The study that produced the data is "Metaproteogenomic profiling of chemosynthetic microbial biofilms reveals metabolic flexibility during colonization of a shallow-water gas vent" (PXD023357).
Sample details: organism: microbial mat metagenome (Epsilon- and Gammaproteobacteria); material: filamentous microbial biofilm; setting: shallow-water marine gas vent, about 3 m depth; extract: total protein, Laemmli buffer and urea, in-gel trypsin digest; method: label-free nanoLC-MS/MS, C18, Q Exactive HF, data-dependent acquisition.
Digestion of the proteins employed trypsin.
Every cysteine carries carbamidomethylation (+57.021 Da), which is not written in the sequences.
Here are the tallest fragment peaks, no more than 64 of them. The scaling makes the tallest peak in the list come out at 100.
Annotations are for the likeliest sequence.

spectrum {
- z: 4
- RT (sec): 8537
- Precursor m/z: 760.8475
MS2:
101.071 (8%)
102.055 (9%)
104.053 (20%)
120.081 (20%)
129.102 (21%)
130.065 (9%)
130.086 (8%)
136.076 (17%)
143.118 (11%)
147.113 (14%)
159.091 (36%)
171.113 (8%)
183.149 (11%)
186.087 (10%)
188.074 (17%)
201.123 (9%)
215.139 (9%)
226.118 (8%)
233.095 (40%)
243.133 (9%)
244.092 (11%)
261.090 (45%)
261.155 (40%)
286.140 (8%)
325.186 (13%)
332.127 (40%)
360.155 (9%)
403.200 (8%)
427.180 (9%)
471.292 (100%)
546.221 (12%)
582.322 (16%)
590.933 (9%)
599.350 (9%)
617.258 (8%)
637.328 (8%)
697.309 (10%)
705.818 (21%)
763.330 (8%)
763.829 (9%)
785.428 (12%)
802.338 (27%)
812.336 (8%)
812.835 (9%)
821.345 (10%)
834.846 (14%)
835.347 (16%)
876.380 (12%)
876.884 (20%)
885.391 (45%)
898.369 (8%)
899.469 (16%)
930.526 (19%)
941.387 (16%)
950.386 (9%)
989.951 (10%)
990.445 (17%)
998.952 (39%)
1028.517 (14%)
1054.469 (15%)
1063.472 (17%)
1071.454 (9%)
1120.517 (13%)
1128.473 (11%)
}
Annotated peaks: {"y1 +K": 147.11, "y2 +N": 261.16, "y4 +PI": 471.29, "y5 +Q": 599.35, "y6 +W": 785.43, "y7 +N": 899.47, "y8 +E": 1028.52, "y13^2": 763.33, "y15^2 +PF": 885.39, "y18^2 +GGL": 998.95, "y19^2 +E": 1063.47, "b2 +ME": 261.09, "b3 +A": 332.13, "b5 +VD": 546.22, "b6 +A": 617.26, "b8 +GQ": 802.34, "y1-H2O": 129.10, "y1-NH3": 130.09, "y5-NH3": 582.32, "y15-H2O^2": 876.38, "y15-NH3^2": 876.88, "y18-H2O^2": 989.95, "y18-NH3^2": 990.45, "y19-H2O^2": 1054.47, "a2": 233.10, "internal AV-CO": 143.12, "internal AV": 171.11, "internal GQ": 186.09, "internal SI": 201.12, "internal IE-CO": 215.14, "internal QP": 226.12, "internal IE": 243.13, "internal EN": 244.09, "internal AVD": 286.14, "internal PIN": 325.19, "Q immonium": 101.07, "E immonium": 102.06, "M immonium": 104.05, "F immonium": 120.08, "W immonium": 159.09, "y13^2 13C": 763.83}
Candidate sequences:
1. MEAVDAGQIEGGLPFDGSSIENWQPINK with a calcium ion in place of two protons (+37.947 Da); the site is not settled [90%]
Precursor neutral mass: 3039.361 Da